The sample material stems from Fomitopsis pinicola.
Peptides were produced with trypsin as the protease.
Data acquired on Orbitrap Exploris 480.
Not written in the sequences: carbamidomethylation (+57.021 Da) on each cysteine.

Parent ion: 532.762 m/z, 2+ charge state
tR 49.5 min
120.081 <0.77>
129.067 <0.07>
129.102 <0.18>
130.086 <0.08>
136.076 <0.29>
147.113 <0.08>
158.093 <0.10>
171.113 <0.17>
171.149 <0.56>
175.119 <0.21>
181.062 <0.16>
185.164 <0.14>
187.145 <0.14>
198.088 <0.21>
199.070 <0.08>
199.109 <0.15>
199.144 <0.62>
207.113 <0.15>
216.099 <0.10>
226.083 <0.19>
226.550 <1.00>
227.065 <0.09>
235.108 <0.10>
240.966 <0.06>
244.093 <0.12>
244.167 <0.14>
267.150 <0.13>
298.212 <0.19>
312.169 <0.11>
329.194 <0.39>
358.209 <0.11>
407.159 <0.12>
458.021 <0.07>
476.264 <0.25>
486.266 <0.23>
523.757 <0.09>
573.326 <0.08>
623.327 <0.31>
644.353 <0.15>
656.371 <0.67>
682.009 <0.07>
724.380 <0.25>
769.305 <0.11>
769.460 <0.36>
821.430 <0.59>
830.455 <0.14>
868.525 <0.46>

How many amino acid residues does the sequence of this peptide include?
Residue count: 9.

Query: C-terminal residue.
R (arginine).

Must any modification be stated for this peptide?
Negative.

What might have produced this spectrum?
QDPTFFPGR (prob. 99%)

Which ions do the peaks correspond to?
  120.081 immonium F
  158.093 y1-NH3
  175.119 y1
  216.099 a2
  226.083 b2-H2O
  227.065 b2-NH3
  244.093 b2
  312.169 y5²⁺
  329.194 y3
  476.264 y4
  523.757 prec-H2O²⁺
  623.327 y5
  724.380 y6
  821.430 y7